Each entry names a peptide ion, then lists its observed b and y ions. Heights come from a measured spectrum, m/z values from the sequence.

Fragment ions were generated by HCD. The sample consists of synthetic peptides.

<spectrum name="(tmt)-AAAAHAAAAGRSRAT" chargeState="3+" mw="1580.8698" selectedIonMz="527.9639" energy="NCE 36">
<mz>326.19 514.32 361.71 397.23 432.75 641.34 443.28</mz>
<intensity>100 80 60 50 30 20 10</intensity>
<ann>"b(5)^2" "b(4)" "b(6)^2" "b(7)^2" "b(8)^2" "y(14)^2" "b(3)"</ann>
</spectrum>

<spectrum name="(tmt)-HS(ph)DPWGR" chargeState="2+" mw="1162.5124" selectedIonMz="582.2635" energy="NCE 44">
<mz>515.27 175.12 367.23 232.14 418.22 649.25</mz>
<intensity>100 17 9 5 3 2</intensity>
<ann>"y(4)" "y(1)" "b(1)" "y(2)" "y(3)" "b(3)"</ann>
</spectrum>

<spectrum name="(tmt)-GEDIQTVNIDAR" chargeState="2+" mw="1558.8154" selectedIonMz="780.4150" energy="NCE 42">
<mz>246.16 531.26 175.12 644.35 772.40 416.23 873.45 1029.57 287.19 361.18 972.52 1086.56 474.27 588.31 687.38 788.43 916.48 1144.60 1314.67</mz>
<intensity>100 59 26 17 17 9 9 8 5 3 3 3 2 2 2 2 2 2 1</intensity>
<ann>"y(2)" "b(3)" "y(1)" "b(4)" "b(5)" "b(2)" "b(6)" "y(9)" "b(1)" "y(3)" "b(7)" "b(8)" "y(4)" "y(5)" "y(6)" "y(7)" "y(8)" "y(10)" "b(10)"</ann>
</spectrum>

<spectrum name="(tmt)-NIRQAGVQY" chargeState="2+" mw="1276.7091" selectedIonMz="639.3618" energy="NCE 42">
<mz>344.21 435.26 457.30 869.52 182.08 613.40 968.58 484.80 406.75 548.82 371.23 310.14 821.43 934.51</mz>
<intensity>100 81 70 69 56 39 24 22 19 19 13 11 11 9</intensity>
<ann>"b(1)" "b(6)^2" "b(2)" "b(6)" "y(1)" "b(3)" "b(7)" "b(7)^2" "b(5)^2" "b(8)^2" "b(4)^2" "y(2)" "y(7)" "y(8)"</ann>
</spectrum>

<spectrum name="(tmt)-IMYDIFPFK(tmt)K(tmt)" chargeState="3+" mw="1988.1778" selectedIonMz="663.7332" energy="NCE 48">
<mz>752.39 343.25 376.28 474.29 489.33 977.65 865.47 637.36 733.53 1012.54 562.87 880.60 1124.72 367.27 440.80 619.41</mz>
<intensity>100 83 45 41 20 15 13 11 7 5 4 4 4 3 2 2</intensity>
<ann>"b(4)" "b(1)" "y(1)" "b(2)" "y(4)^2" "y(4)" "b(5)" "b(3)" "y(2)" "b(6)" "y(5)^2" "y(3)" "y(5)" "y(2)^2" "y(3)^2" "y(6)^2"</ann>
</spectrum>

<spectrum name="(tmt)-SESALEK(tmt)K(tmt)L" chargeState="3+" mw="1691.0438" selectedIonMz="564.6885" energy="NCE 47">
<mz>604.31 446.24 533.28 317.20 846.44 489.36 717.40 423.81 544.88 602.35 623.91 488.33 580.39 688.43 975.66 846.62 1203.70 1375.86 132.10</mz>
<intensity>100 72 70 58 53 52 51 20 11 11 11 10 9 9 8 6 3 3 2</intensity>
<ann>"b(4)" "b(2)" "b(3)" "b(1)" "b(6)" "y(2)" "b(5)" "y(3)^2" "y(5)^2" "b(7)^2" "y(7)^2" "y(4)^2" "y(6)^2" "y(8)^2" "y(4)" "y(3)" "b(7)" "y(8)" "y(1)"</ann>
</spectrum>